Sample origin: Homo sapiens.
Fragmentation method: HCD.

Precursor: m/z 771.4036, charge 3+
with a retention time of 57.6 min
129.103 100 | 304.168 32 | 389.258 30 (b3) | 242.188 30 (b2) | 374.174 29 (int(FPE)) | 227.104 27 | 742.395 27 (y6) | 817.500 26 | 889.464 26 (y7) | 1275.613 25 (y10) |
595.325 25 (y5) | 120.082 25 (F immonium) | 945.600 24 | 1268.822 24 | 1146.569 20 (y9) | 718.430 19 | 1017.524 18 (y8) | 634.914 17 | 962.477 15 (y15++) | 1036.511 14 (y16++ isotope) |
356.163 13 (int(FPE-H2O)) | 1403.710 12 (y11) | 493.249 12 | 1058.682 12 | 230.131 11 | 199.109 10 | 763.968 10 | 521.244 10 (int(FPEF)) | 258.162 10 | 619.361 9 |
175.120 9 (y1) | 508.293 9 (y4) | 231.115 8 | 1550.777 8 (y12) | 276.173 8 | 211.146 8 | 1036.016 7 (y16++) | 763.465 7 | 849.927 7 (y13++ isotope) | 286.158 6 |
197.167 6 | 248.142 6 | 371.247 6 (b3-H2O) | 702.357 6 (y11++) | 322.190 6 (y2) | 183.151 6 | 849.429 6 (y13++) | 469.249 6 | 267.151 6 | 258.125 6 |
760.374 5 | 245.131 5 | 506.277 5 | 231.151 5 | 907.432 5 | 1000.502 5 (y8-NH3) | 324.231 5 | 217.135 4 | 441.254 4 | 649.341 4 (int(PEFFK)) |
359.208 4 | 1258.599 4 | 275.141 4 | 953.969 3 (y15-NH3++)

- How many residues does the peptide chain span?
  The peptide is 18 residues long.

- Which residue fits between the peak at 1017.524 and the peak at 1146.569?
  A gap of 129.045 fits glutamate (E), residue mass 129.043.

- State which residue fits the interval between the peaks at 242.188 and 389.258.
  The observed gap, 147.070, agrees with the residue mass of phenylalanine (F), 147.068.

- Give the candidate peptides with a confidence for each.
  1. IKFPEFFKEEQFFSSVFR (0.99)

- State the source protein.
  tRNA wybutosine-synthesizing protein 5 (TYW5, A2RUC4), residues 132 to 149.

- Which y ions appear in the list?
  y1, y2, y4, y5, y6, y7, y8, y9, y10, y11, y12, y13, y15 and y16.